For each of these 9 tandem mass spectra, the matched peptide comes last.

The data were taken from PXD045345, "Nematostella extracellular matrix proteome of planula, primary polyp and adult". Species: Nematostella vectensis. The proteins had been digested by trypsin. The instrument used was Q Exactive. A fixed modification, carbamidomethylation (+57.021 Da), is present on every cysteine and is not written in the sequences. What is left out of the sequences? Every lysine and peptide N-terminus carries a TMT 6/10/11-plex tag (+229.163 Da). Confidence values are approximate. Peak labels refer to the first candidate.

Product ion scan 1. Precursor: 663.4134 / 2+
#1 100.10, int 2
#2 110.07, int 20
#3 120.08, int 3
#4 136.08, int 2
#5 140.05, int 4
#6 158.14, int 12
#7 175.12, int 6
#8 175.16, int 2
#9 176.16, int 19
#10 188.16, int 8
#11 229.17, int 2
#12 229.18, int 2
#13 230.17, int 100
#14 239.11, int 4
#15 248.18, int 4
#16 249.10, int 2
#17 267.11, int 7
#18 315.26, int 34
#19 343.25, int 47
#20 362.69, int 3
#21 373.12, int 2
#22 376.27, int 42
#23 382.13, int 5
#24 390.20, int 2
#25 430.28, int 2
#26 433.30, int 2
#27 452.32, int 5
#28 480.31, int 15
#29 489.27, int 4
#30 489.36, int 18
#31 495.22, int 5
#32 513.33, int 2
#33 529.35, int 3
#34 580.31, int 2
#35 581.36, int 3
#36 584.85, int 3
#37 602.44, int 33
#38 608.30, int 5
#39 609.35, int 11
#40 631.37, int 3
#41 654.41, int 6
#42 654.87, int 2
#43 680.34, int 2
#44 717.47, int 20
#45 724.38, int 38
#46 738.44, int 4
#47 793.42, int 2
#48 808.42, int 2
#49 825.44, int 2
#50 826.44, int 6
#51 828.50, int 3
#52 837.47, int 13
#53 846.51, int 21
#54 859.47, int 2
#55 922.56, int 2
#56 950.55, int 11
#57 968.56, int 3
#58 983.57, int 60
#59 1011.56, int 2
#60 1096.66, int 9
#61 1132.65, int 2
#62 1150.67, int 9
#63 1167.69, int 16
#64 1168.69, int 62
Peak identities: imm. H 110.07, intact tag 230.17, internal HE-CO 239.11, internal HE-H2O 249.10, internal HE 267.11, a1 315.26, b1 343.25, b4++ 362.69, y1 376.27, internal HED 382.13, a2 452.32, b2 480.31, y2 489.36, internal HEDL 495.22, a3 581.36, y3 602.44, b3 609.35, p-H2O++ 654.41, y4 717.47, b4 724.38, y5-H2O 828.50, b5 837.47, y5 846.51, a6 922.56, b6 950.55, y6 983.57
Ranking:
1) IHEDLLK (prob. 0.99)
Cleavages seen: 6 of 6

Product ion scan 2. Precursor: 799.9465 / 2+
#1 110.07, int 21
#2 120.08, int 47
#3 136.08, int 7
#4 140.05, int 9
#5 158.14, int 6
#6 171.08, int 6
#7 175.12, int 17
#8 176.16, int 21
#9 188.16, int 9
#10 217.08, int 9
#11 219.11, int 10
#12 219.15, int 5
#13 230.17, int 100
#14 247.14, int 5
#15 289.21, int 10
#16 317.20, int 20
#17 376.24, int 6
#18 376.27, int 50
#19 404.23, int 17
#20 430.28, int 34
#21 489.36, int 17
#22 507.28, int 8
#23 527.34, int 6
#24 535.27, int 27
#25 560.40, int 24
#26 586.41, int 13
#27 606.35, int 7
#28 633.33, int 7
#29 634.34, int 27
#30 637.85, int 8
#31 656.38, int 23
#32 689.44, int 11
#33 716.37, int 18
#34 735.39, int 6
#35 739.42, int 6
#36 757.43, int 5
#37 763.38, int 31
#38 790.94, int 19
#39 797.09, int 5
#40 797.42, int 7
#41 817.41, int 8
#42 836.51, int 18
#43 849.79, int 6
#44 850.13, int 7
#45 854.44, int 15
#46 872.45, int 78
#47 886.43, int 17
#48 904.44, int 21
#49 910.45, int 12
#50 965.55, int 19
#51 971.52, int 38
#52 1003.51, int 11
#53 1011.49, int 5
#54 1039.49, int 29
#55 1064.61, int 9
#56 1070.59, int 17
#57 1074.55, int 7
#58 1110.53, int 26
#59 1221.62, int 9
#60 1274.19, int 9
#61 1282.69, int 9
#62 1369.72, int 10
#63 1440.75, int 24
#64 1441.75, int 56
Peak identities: imm. F 120.08, intact tag 230.17, a1 289.21, b1 317.20, a2 376.24, y1 376.27, b2 404.23, y2 489.36, a3 507.28, b3 535.27, y3 560.40, a4 606.35, y9-NH3++ 633.33, b4 634.34, y4 689.44, a5 735.39, b5 763.38, p-H2O++ 790.94, y5 836.51, b6 910.45, y6 965.55, a7 1011.49, b7 1039.49, y7 1064.61, b8 1110.53, y9 1282.69
Ranking:
1) SSMVEFEALK (prob. 0.99)
Cleavages seen: 9 of 9

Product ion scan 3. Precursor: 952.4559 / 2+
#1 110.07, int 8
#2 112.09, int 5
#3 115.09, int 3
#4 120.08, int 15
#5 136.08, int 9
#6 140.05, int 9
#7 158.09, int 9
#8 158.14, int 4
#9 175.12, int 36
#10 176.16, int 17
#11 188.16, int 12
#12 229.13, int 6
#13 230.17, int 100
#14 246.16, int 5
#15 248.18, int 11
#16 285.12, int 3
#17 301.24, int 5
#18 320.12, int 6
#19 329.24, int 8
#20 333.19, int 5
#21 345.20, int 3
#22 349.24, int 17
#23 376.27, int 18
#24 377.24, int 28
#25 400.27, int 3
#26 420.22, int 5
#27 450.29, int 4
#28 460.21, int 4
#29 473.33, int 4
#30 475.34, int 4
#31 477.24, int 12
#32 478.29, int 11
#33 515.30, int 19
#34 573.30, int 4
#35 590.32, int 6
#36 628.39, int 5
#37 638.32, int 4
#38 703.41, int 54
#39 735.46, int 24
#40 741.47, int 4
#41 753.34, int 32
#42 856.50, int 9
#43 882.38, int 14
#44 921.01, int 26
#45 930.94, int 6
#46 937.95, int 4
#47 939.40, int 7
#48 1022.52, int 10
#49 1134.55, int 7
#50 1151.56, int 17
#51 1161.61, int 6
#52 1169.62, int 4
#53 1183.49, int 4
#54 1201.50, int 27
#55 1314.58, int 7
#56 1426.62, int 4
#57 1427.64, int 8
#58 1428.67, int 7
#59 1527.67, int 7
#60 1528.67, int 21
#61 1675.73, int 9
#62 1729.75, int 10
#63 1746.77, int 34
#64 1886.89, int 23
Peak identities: imm. R-NH3 112.09, imm. F 120.08, y1-NH3 158.09, y1 175.12, y2-NH3 229.13, intact tag 230.17, y2 246.16, internal GFD 320.12, y3 333.19, a1 349.24, b1 377.24, y4 420.22, a2 450.29, y5-NH3 460.21, y5 477.24, b2 478.29, y6-NH3 573.30, y6 590.32, b3 638.32, y7 703.41, b4 753.34, b5 882.38, b6 939.40, y10 1022.52, y11 1151.56, b8-H2O 1183.49, b8 1201.50, b9 1314.58, y13 1426.62, y14 1527.67
Ranking:
1) FTCDEGFDLLGSSAR (prob. 0.99)
Cleavages seen: 13 of 14

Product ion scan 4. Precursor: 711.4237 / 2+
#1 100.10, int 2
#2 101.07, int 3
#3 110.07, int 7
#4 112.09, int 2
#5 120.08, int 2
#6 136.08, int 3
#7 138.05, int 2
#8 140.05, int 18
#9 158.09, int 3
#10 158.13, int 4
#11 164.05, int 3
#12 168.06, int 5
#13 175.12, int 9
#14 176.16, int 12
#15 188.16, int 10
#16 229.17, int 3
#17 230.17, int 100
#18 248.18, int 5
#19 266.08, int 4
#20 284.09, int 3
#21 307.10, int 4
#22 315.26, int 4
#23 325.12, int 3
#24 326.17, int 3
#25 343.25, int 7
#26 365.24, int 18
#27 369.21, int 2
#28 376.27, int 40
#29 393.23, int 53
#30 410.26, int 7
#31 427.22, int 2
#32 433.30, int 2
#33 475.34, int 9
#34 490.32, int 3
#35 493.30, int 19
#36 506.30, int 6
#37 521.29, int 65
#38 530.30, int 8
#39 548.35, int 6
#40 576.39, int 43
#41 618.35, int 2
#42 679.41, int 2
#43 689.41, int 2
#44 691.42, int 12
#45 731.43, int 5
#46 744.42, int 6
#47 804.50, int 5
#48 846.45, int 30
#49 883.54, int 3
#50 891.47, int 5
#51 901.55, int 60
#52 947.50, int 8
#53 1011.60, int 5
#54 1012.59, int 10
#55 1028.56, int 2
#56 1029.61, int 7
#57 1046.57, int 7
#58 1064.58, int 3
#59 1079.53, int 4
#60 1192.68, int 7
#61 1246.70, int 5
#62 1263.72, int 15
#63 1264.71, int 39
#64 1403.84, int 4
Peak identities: imm. Q 101.07, imm. Y 136.08, intact tag 230.17, internal PLD 326.17, a1 365.24, y1 376.27, b1 393.23, internal PLDT 427.22, y2 475.34, a2 493.30, y7-H2O++ 506.30, b2 521.29, y3 576.39, b3 618.35, y4 691.42, b4 731.43, y5 804.50, b5 846.45, y6-H2O 883.54, y6 901.55, b6 947.50, y7-H2O 1011.60, y7-NH3 1012.59, b7-H2O 1028.56, y7 1029.61, b7 1046.57
Ranking:
1) YQPLDTVK (prob. 0.99)
Cleavages seen: 7 of 7

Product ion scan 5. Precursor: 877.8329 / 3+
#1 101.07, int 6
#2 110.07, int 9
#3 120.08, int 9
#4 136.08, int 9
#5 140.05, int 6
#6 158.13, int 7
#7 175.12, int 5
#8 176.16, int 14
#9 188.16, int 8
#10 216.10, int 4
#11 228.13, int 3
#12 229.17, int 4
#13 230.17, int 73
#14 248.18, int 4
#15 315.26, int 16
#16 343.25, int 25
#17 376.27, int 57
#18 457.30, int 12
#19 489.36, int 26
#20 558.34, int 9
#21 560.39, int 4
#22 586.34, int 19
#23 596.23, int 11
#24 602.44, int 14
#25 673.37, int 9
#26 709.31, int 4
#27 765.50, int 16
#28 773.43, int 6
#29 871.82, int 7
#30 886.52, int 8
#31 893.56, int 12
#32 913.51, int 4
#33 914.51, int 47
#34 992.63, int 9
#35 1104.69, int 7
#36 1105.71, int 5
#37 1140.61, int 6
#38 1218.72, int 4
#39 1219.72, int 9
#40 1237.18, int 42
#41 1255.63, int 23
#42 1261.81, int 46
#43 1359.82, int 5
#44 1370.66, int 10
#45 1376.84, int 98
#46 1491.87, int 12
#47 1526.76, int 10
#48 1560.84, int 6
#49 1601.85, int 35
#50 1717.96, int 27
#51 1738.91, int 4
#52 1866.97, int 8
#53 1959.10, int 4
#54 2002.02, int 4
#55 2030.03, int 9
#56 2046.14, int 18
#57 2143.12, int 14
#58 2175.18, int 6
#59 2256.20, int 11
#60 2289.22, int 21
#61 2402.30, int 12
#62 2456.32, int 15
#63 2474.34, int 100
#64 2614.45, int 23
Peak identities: imm. Q 101.07, imm. Y 136.08, internal SQ 216.10, internal VQ 228.13, intact tag 230.17, a1 315.26, b1 343.25, y1 376.27, b2 457.30, y2 489.36, a3 558.34, b3 586.34, y3 602.44, b4 673.37, y4 765.50, p-H2O+++ 871.82, a6 886.52, y5 893.56, b6 914.51, y6 992.63, y7 1105.71, b8 1140.61, b9 1255.63, y8 1261.81, y9-NH3 1359.82, b10 1370.66, y9 1376.84, y10 1491.87, b11 1526.76, y12 1717.96, b13 1738.91, b14 1866.97, y14 1959.10, b15 2030.03, y15 2046.14, b16 2143.12, y16 2175.18, b17 2256.20, y17 2289.22
Ranking:
1) LNESQLPEDDRLVQYLIK (prob. 0.99)
Cleavages seen: 15 of 17

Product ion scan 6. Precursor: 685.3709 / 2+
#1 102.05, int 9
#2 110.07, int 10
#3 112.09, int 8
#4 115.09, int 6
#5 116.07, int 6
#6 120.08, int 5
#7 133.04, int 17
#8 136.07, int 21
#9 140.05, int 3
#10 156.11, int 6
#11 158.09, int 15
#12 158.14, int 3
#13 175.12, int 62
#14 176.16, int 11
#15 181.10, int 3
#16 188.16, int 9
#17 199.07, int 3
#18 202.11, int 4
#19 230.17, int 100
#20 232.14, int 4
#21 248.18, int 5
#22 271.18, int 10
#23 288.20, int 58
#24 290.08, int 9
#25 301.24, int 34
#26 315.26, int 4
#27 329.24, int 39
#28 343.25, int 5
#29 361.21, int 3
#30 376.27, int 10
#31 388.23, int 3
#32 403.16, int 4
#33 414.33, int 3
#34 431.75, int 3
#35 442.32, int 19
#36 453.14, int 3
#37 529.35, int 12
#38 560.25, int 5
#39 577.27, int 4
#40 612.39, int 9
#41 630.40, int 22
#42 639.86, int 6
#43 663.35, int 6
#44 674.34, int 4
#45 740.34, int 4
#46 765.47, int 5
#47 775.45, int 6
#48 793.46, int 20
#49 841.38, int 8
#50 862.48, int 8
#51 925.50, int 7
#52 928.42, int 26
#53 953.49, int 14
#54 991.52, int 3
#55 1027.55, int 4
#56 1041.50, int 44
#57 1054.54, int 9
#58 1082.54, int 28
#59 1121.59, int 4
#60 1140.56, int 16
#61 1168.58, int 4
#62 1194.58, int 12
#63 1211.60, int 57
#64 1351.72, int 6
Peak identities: imm. E 102.05, imm. R-NH3 112.09, imm. C(cam) 133.04, imm. Y 136.07, y1-NH3 158.09, y1 175.12, intact tag 230.17, y2-NH3 271.18, y2 288.20, internal CE 290.08, a1 301.24, b1 329.24, internal CEL 403.16, a2 414.33, b2 442.32, internal YCE 453.14, b3 529.35, y4-NH3 560.25, y4 577.27, b4-H2O 612.39, b4 630.40, y5 740.34, a5 765.47, b5-H2O 775.45, b5 793.46, y6 841.38, a6 925.50, y7 928.42, b6 953.49, y8 1041.50, a7 1054.54, b7 1082.54
Ranking:
1) VLSTYCELR (prob. 0.99)
Cleavages seen: 8 of 8

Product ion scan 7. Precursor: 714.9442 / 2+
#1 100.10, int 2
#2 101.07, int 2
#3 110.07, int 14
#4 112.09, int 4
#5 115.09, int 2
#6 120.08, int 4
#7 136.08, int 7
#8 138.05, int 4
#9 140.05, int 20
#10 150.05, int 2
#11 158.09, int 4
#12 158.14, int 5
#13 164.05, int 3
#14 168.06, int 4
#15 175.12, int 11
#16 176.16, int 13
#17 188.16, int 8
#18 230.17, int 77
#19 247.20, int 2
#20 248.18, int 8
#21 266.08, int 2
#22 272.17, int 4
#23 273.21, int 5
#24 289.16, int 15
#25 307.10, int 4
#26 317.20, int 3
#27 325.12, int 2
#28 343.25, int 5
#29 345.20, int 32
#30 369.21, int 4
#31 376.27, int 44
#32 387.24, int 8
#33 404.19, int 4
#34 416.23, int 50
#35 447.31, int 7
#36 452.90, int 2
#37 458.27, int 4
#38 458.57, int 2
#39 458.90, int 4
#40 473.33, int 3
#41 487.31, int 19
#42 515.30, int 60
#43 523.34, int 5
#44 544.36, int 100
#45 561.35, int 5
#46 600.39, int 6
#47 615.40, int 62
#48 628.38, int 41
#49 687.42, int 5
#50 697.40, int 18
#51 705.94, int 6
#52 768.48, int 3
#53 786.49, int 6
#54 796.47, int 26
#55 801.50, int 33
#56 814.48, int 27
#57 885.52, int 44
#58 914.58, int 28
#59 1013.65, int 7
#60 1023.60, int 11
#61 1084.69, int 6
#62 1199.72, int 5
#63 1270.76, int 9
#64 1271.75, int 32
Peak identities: intact tag 230.17, a1 317.20, b1 345.20, y1 376.27, b2 416.23, y2 447.31, a3 487.31, b3 515.30, y3 544.36, a4 600.39, y4 615.40, b4 628.38, b5-H2O 697.40, p-H2O++ 705.94, a6 786.49, b6-H2O 796.47, y6 801.50, b6 814.48, b7 885.52, y7 914.58, y8 1013.65, y9 1084.69
Ranking:
1) DAVLSVAPAK (prob. 0.99)
Cleavages seen: 8 of 9

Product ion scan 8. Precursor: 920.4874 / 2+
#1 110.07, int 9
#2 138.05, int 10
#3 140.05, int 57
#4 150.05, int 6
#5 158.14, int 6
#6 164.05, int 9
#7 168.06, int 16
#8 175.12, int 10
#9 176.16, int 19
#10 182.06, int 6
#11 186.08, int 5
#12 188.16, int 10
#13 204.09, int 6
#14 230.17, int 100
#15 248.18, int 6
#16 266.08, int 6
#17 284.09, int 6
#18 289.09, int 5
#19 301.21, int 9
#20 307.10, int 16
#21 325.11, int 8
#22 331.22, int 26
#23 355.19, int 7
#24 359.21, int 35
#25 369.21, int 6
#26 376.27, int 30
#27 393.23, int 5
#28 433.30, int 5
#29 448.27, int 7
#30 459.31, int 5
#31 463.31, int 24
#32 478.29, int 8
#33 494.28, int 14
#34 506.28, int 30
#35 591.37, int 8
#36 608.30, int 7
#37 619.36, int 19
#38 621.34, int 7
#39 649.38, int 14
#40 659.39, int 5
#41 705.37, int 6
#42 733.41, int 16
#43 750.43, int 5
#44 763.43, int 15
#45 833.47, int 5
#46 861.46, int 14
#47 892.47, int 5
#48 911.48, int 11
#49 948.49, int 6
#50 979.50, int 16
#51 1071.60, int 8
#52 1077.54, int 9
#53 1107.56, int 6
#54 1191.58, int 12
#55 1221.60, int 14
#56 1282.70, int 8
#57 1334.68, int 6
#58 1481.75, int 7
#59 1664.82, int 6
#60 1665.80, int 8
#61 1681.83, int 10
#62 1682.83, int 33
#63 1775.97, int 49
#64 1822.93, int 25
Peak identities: intact tag 230.17, a1 331.22, b1 359.21, y1 376.27, y2 463.31, a2 478.29, b2 506.28, a3 591.37, b3 619.36, y3 649.38, b4 733.41, y4 763.43, a5 833.47, b5 861.46, y5 892.47, p-H2O++ 911.48, b6 948.49, y6 979.50, b7 1077.54, y7 1107.56, b8 1191.58, y8 1221.60, y9 1334.68, y10 1481.75
Ranking:
1) EFLNQSENWSK (prob. 0.99)
Cleavages seen: 10 of 10

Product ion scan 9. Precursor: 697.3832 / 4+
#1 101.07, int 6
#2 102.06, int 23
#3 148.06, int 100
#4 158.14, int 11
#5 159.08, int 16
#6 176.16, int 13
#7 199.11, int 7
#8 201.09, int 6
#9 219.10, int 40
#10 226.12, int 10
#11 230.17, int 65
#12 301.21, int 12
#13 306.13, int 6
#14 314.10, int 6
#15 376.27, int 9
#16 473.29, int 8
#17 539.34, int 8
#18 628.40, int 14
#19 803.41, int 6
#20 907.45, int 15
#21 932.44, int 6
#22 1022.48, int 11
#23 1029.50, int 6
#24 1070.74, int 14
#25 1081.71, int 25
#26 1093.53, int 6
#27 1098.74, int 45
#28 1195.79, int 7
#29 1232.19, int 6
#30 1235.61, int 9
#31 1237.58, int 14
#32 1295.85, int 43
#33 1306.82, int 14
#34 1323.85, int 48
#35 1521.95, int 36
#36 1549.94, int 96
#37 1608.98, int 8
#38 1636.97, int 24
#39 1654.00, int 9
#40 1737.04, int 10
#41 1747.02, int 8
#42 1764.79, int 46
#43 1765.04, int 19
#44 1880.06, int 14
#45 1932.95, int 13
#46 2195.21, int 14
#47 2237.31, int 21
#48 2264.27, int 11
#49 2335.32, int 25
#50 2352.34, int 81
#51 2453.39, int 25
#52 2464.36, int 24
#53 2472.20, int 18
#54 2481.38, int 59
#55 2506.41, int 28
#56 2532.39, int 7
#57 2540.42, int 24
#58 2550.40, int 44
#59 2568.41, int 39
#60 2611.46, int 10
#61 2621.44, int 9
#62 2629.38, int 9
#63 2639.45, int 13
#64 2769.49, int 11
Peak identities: imm. Q 101.07, imm. E 102.06, y1 148.06, internal SA 159.08, y2-H2O 201.09, y2 219.10, internal PQ 226.12, intact tag 230.17, y3 306.13, internal DK 473.29, b3 628.40, y6 907.45, y7 1022.48, a5 1070.74, b5-NH3 1081.71, b5 1098.74, b6 1195.79, b15-H2O++ 1232.19, y9 1237.58, a7 1295.85, b7-NH3 1306.82, b7 1323.85, a9 1521.95, b9 1549.94, a10 1608.98, b10 1636.97, a11 1737.04, b11-H2O 1747.02, b11 1765.04, b12 1880.06, b13 2237.31, b14-NH3 2335.32, b14 2352.34, a15 2453.39, b15-NH3 2464.36, b15 2481.38, a16 2540.42, b16-H2O 2550.40, b16 2568.41, a17 2611.46, b17-H2O 2621.44, b17 2639.45
Ranking:
1) RLELKPQPESQDKDESAE (prob. 0.99)
Cleavages seen: 13 of 17